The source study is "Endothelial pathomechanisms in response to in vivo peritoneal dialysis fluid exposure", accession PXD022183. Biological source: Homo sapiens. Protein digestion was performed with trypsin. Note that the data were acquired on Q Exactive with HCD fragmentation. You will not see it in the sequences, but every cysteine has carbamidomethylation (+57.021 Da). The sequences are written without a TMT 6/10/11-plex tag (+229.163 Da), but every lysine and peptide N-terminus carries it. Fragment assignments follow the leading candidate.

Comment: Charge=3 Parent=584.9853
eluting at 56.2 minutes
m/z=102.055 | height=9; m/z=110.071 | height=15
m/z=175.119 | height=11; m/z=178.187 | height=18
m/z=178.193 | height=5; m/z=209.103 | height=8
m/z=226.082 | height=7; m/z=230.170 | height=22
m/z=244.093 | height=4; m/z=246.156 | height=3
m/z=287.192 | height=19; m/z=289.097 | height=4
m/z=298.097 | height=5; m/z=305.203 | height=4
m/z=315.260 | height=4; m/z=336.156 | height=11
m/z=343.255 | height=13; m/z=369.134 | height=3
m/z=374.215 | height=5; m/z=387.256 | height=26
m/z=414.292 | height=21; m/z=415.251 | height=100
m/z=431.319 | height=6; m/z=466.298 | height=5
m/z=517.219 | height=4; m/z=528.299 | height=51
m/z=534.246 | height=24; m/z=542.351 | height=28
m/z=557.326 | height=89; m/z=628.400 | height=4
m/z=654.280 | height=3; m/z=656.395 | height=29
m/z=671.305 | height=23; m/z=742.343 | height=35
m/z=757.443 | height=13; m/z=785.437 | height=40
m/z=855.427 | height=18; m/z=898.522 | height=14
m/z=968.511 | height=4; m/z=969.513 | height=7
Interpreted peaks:
y1 +R 175.119
y2 +A 246.156
y3 +Q 374.215
y4 +C 534.246
y5 +H 671.305
y5^2 336.156
y6 +A 742.343
y7 +I 855.427
y8 +L 968.511
b1 +L 343.255
b2 +A 414.292
b3 +Q 542.351
b4 +N 656.395
b5 +E 785.437
b6 +L 898.522
y4-NH3 517.219
y5-NH3 654.280
a1 315.260
a4 628.400
a5 757.443
internal AH 209.103
internal NE-H2O 226.082
internal NE 244.093
internal CQ 289.097
internal HC 298.097
internal AHC 369.134
imm(E) 102.055
imm(H) 110.071
intact tag 230.170
Candidate sequences:
  LAQNELIAHCQAR (99%)
Modified residues: only the fixed ones; Share of listed intensity explained: 54%; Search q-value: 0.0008; From protein: Aldo-keto reductase family 1 member A1 (AKR1A1, P14550); Protein positions: 191-203; Residues whose order the peaks leave open: none